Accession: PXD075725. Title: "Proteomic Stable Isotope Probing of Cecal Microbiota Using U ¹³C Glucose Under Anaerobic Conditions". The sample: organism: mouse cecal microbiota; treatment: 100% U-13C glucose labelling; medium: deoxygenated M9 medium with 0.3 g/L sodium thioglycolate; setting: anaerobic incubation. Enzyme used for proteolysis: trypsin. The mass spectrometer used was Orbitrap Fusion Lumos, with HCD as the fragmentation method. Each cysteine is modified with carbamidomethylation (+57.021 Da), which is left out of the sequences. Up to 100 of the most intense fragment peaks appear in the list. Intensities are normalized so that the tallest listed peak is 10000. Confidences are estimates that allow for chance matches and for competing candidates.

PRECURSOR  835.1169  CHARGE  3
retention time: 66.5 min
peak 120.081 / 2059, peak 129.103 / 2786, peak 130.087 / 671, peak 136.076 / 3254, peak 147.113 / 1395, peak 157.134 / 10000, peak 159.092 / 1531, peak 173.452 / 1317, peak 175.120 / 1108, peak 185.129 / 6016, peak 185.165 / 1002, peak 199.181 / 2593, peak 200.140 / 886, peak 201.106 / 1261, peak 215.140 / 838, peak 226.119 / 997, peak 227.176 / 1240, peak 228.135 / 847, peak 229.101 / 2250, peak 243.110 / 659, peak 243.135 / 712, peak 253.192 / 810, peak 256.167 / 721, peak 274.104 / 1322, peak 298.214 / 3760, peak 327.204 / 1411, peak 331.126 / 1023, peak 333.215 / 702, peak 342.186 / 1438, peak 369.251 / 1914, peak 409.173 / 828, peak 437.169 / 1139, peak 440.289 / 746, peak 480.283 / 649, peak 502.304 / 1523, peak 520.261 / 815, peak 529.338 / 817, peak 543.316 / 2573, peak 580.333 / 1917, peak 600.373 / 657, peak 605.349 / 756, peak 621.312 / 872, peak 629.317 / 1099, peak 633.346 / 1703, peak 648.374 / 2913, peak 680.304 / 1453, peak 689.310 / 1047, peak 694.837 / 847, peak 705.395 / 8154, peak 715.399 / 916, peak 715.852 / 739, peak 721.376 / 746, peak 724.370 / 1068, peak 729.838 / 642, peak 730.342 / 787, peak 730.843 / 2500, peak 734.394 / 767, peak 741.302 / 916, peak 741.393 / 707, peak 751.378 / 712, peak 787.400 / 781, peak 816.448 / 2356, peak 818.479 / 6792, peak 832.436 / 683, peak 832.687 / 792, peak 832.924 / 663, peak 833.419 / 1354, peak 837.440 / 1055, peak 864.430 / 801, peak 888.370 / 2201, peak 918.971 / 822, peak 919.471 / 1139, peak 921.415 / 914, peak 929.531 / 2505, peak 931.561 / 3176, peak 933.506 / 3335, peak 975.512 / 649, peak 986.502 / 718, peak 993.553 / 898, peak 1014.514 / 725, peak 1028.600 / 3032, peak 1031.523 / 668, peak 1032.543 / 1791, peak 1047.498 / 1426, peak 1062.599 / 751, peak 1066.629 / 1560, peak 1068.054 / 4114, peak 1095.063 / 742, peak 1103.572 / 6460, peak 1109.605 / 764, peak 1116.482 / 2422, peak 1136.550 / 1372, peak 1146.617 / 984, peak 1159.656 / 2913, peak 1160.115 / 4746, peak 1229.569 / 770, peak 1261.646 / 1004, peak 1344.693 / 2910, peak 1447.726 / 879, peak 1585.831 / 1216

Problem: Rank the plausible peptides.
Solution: AIIAANINHPEAEPMIIGPAFSVK 0.99

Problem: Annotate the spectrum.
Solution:
- Imm-F, 120.081
- y1-H2O, 129.103
- y1-NH3, 130.087
- y1, 147.113
- a2, 157.134
- b2, 185.129
- internal-II-CO, 199.181
- internal-NI-CO, 200.140
- internal-PM-CO, 201.106
- internal-GPA, 226.119
- internal-II, 227.176
- internal-NI, 228.135
- internal-PM, 229.101
- internal-IAA, 256.167
- b3, 298.214
- y3, 333.215
- internal-PMI, 342.186
- b4, 369.251
- b5, 440.289
- y4, 480.283
- y11^2, 580.333
- y6, 648.374
- y7, 705.395
- b14^2, 721.376
- y8, 818.479
- y17^2, 918.971
- y17^2 isotope, 919.471
- y9, 931.561
- y18^2, 975.512
- y19^2, 1032.543
- y10, 1062.599
- y20^2, 1068.054
- y21-NH3^2, 1095.063
- y21^2, 1103.572
- y11, 1159.656
- y22^2, 1160.115
- b13, 1344.693
- y15, 1585.831

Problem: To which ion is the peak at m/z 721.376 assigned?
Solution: The ion at m/z 721.376 is b14^2, corresponding to the first 14 residues (AIIAANINHPEAEP), charge 2+.

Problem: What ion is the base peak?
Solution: The peak at m/z 157.134 belongs to a2, i.e. the first 2 residues (AI), charge 1+, minus CO.

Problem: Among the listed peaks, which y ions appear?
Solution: y1, y3, y4, y6, y7, y8, y9, y10, y11, y15, y17, y18, y19, y20, y21 and y22.